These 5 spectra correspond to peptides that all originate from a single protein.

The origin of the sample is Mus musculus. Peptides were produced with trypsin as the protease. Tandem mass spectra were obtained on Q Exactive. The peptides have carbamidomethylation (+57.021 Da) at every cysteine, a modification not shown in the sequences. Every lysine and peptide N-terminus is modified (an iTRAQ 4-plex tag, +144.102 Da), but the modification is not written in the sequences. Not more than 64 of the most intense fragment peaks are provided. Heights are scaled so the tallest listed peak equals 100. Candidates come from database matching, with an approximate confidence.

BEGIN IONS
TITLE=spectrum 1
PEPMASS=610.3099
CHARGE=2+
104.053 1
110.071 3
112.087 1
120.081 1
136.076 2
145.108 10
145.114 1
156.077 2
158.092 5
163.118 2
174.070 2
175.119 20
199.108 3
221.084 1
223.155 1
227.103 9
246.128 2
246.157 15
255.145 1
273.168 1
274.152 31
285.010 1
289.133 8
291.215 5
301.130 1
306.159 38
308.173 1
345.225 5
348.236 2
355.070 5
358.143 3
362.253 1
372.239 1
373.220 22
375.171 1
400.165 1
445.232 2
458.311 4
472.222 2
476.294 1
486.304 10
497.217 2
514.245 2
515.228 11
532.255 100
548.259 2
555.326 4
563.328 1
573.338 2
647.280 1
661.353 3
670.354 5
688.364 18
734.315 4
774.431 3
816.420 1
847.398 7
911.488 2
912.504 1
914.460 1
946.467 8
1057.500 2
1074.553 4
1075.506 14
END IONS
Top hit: EVLSDPEMR
Estimated confidence: near certain, 99%
Ions assigned: {"y1": 175.119, "y2": 306.159, "y4": 532.255, "y5": 647.280, "y6": 734.315, "y7": 847.398, "y8": 946.467, "b1": 274.152, "b2": 373.220, "b3": 486.304, "b4": 573.338, "b5": 688.364, "b7": 914.460, "y1-17": 158.092, "y2-17": 289.133, "y4-18": 514.245, "y4-17": 515.228, "b4-18": 555.326, "b5-18": 670.354, "a1": 246.157, "a2": 345.225, "a3": 458.311, "internal PE-28": 199.108, "internal PE": 227.103, "internal PEM": 358.143, "immonium M": 104.053, "immonium R-17": 112.087, "tag ion": 145.108}

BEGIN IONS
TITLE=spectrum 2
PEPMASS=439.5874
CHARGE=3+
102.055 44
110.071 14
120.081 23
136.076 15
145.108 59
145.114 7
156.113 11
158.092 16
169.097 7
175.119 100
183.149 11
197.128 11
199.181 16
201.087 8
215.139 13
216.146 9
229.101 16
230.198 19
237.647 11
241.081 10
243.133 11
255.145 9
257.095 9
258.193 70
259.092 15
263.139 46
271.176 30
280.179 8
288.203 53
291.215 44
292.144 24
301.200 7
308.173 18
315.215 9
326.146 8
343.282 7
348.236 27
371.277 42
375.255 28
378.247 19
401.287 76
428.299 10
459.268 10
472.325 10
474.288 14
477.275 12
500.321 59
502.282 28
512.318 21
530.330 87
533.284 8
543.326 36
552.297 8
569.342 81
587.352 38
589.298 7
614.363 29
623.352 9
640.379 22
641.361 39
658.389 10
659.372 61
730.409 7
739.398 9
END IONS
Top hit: LIESAEELIR
Estimated confidence: near certain, 99%
Ions assigned: {"y1": 175.119, "y2": 288.203, "y3": 401.287, "y4": 530.330, "y5": 659.372, "y6": 730.409, "b1": 258.193, "b2": 371.277, "b3": 500.321, "b4": 587.352, "b5": 658.389, "y1-17": 158.092, "y2-17": 271.176, "y4-18": 512.318, "y5-18": 641.361, "b4-18": 569.342, "b5-18": 640.379, "a1": 230.198, "a2": 343.282, "a3": 472.325, "internal AE": 201.087, "internal IE-28": 215.139, "internal EE-18": 241.081, "internal IE": 243.133, "internal EE": 259.092, "immonium E": 102.055, "tag ion": 145.108}

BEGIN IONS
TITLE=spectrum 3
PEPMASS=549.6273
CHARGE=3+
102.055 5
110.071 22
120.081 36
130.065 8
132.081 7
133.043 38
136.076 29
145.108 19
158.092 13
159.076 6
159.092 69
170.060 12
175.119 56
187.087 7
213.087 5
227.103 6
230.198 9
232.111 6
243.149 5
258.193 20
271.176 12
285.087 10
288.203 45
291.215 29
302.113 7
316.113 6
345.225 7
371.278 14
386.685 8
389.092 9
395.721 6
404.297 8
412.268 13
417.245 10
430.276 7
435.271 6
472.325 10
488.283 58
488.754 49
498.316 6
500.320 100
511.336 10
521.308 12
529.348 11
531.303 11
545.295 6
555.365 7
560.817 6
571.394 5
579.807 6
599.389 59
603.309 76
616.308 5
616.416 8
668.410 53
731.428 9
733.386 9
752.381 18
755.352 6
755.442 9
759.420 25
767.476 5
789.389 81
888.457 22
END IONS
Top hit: ILEVCVWDAELR
Estimated confidence: near certain, 99%
Ions assigned: {"y1": 175.119, "y2": 288.203, "y3": 417.245, "y4": 488.283, "y5": 603.309, "y6": 789.389, "y7": 888.457, "b1": 258.193, "b2": 371.278, "b3": 500.320, "b4": 599.389, "b5": 759.420, "y1-17": 158.092, "y2-17": 271.176, "y6-17(2+)": 386.685, "a1": 230.198, "a3": 472.325, "a4": 571.394, "a5": 731.428, "internal WD": 302.113, "internal DAE": 316.113, "immonium E": 102.055, "immonium C(cam)": 133.043, "immonium W": 159.092, "tag ion": 145.108}

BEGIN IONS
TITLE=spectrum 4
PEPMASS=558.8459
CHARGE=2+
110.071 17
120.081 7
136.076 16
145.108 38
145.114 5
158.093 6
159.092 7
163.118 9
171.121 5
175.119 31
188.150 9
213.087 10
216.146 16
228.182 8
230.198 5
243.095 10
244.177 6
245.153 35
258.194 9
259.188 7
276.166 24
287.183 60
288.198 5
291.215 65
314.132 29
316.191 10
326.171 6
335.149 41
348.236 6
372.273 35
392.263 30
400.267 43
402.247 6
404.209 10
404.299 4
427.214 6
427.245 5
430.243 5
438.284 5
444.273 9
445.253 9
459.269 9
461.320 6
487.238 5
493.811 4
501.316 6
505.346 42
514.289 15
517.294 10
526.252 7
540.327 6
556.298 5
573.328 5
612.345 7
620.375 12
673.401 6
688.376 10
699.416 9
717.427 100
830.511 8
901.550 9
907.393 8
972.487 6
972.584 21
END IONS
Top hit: AALPDLTK
Estimated confidence: near certain, 99%
Ions assigned: {"y1": 291.215, "y2": 392.263, "y3": 505.346, "y4": 620.375, "y5": 717.427, "y6": 830.511, "y7": 901.550, "b1": 216.146, "b2": 287.183, "b3": 400.267, "b5": 612.345, "y5-18": 699.416, "a1": 188.150, "a2": 259.188, "a3": 372.273, "internal PD": 213.087, "internal LPD": 326.171, "tag ion": 145.108}

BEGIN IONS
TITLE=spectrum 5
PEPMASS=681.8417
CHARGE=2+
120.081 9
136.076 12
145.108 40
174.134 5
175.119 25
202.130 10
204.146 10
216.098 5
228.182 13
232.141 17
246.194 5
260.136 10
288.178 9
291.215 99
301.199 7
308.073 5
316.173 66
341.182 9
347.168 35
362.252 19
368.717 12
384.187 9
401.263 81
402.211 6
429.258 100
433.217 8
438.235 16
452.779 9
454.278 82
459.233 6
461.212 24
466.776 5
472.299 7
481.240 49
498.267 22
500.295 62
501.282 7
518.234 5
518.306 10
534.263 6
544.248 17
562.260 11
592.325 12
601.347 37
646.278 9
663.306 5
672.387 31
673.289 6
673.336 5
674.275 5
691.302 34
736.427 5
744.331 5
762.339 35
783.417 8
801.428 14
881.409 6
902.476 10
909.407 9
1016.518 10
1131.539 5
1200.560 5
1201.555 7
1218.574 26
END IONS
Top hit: SDNTEAFYK
Estimated confidence: near certain, 99%
Ions assigned: {"y1": 291.215, "y2": 454.278, "y3": 601.347, "y4": 672.387, "y5": 801.428, "y6": 902.476, "y7": 1016.518, "y8": 1131.539, "b1": 232.141, "b2": 347.168, "b3": 461.212, "b4": 562.260, "b5": 691.302, "b6": 762.339, "b7": 909.407, "y5-18": 783.417, "b4-18": 544.248, "b5-18": 673.289, "b5-17": 674.275, "b6-18": 744.331, "a1": 204.146, "a3": 433.217, "a4": 534.263, "a5": 663.306, "a7": 881.409, "prec-17(2+)": 673.336, "internal NT": 216.098, "immonium F": 120.081, "immonium Y": 136.076, "tag ion": 145.108}

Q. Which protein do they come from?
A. DnaJ homolog subfamily C member 3 (Dnajc3, Q91YW3).

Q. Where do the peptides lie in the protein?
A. AALPDLTK (89-96), ILEVCVWDAELR (180-191), SDNTEAFYK (219-227), LIESAEELIR (271-280), EVLSDPEMR (447-455).

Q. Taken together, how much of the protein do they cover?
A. 48 out of 504 residues (10%).